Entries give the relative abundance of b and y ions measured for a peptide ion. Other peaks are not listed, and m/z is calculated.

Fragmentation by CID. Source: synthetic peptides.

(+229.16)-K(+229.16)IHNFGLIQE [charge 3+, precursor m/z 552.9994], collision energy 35
276.119 5 y2
389.203 2 y3
419.289 2 b3(2+)
476.311 3 b4(2+)
479.243 2 y8(2+)
578.356 3 b6(2+)
634.898 32 b7(2+)
691.440 100 b8(2+)
755.469 39 b9(2+)

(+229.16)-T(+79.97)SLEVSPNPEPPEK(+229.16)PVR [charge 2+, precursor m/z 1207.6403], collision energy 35
371.240 2 y3
411.184 2 b1
498.216 1 b2
611.300 2 b3
728.498 21 y4
740.343 8 b4
744.922 1 y11(2+)
788.438 2 y12(2+)
837.972 2 y13(2+)
839.411 18 b5
857.541 1 y5
902.494 1 y14(2+)
926.443 4 b6
954.593 4 y6
959.036 3 y15(2+)
1002.552 16 y16(2+)
1022.524 2 b14(2+)
1023.496 2 b7
1051.646 100 y7
1071.050 7 b15(2+)
1120.584 3 b16(2+)
1137.539 25 b8
1180.689 2 y8
1277.741 16 y9
1363.634 34 b10
1391.784 2 y10
1460.687 1 b11
1488.837 26 y11
1557.740 3 b12
1575.869 22 y12
1674.938 7 y13
1686.782 4 b13
1803.980 2 y14
1917.064 2 y15

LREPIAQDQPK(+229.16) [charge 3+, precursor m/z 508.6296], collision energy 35
200.121 2 b3(2+)
237.168 21 y2(2+)
270.192 2 b2
301.197 4 y3(2+)
340.708 4 b6(2+)
358.711 4 y4(2+)
376.276 12 y1
399.235 3 b3
404.737 14 b7(2+)
422.740 6 y5(2+)
458.258 8 y6(2+)
462.251 24 b8(2+)
473.328 100 y2
496.288 14 b4
526.280 61 b9(2+)
563.327 3 y8(2+)
574.807 4 b10(2+)
601.387 4 y3
609.372 12 b5
627.848 2 y9(2+)
680.409 9 b6
716.414 6 y4
808.468 14 b7
923.495 4 b8
1051.553 7 b9

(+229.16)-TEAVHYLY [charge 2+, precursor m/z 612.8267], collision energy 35
295.165 1 y2
384.216 53 b5(2+)
458.229 2 y3
465.748 100 b6(2+)
522.290 42 b7(2+)
531.298 4 b3
595.287 3 y4
630.366 12 b4
767.425 12 b5
930.488 2 b6

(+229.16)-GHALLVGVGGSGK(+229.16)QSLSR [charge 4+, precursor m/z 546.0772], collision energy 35
212.629 2 b2(2+)
248.147 6 b3(2+)
304.690 25 b4(2+)
361.232 45 b5(2+)
402.565 2 y10(3+)
410.766 27 b6(2+)
424.251 3 b2
435.588 3 y11(3+)
439.276 27 b7(2+)
454.595 3 y12(3+)
462.267 1 y4
474.295 9 y6(2+)
487.618 11 y13(3+)
488.811 15 b8(2+)
495.288 7 b3
502.806 6 y7(2+)
517.321 17 b9(2+)
525.312 11 y14(3+)
531.328 11 b13(3+)
563.007 3 y15(3+)
574.014 2 b14(3+)
574.833 26 y9(2+)
586.686 2 y16(3+)
589.348 3 b11(2+)
590.326 1 y5
603.344 57 y10(2+)
608.372 12 b4
617.859 1 b12(2+)
632.372 2 y17(3+)
652.878 27 y11(2+)
669.730 3 b17(3+)
681.389 100 y12(2+)
721.456 8 b5
730.923 37 y13(2+)
787.465 12 y14(2+)
820.524 2 b6

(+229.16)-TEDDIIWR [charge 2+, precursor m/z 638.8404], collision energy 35
331.218 4 b1
361.198 5 y2
460.260 8 b2
474.282 4 y3
575.287 54 b3
587.366 98 y4
690.314 100 b4
702.393 49 y5
803.398 20 b5
817.420 7 y6
916.482 38 b6
946.463 6 y7
1102.562 14 b7

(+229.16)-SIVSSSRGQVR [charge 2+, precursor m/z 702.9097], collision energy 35
430.286 33 b2
459.267 33 y4
529.355 67 b3
615.369 100 y5
616.387 100 b4
946.552 33 b7
1230.700 100 b10

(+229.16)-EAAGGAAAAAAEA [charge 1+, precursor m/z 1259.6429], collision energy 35
359.213 1 b1
430.250 20 b2
432.209 2 y5
501.287 11 b3
503.246 3 y6
558.308 15 b4
615.330 59 b5
645.320 1 y8
686.367 80 b6
757.404 100 b7
759.363 6 y10
828.441 95 b8
830.400 15 y11
899.478 90 b9
901.437 16 y12
970.516 64 b10
1041.553 42 b11
1170.595 19 b12

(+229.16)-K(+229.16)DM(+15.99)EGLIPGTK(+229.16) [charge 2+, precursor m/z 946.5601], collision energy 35
587.428 1 b1
631.398 18 y4
702.455 5 b2
744.482 2 y5
914.587 100 y7
978.533 1 b4
1148.639 2 b6
1190.665 2 y9
1261.723 12 b7

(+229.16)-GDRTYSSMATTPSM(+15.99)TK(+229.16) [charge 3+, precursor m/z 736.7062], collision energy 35
330.187 2 b4(2+)
356.199 2 y4(2+)
376.276 7 y1
402.219 6 b2
404.725 16 y5(2+)
455.249 4 y6(2+)
477.323 10 y2
498.751 1 b7(2+)
558.320 2 b3
564.271 7 b8(2+)
599.790 14 b9(2+)
606.812 2 y9(2+)
624.359 3 y3
650.314 28 b10(2+)
659.367 4 b4
693.844 4 y11(2+)
700.838 100 b11(2+)
711.391 9 y4
792.880 4 b13(2+)
808.444 43 y5
822.431 1 b5
825.899 1 y13(2+)
866.398 3 b14(2+)
903.950 8 y14(2+)
909.463 7 b6
916.921 2 b15(2+)
961.464 2 y15(2+)
1010.539 4 y7
1081.576 2 y8
1127.535 2 b8
1198.572 3 b9
1299.620 6 b10
1400.668 8 b11